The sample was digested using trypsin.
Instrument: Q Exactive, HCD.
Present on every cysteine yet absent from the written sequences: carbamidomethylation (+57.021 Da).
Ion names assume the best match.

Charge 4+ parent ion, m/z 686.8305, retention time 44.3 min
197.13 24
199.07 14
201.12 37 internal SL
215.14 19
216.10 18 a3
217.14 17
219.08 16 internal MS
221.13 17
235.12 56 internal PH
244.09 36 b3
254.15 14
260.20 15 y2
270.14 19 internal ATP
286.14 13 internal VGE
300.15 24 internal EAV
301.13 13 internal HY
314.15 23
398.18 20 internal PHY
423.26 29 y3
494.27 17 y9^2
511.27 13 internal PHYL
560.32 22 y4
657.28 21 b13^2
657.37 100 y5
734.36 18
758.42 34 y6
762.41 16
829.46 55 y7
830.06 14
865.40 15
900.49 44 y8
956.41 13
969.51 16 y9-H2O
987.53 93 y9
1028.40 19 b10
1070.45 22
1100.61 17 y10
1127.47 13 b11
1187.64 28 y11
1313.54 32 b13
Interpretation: N[Deamidated]GANEGFHEAVGEIMSLSAATPHYLK [probable, 95%]
Mods: deamidation on N1
Error: +0.6 ppm
Share of listed intensity explained: 78%
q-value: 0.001
Precursor neutral mass: 2743.293 Da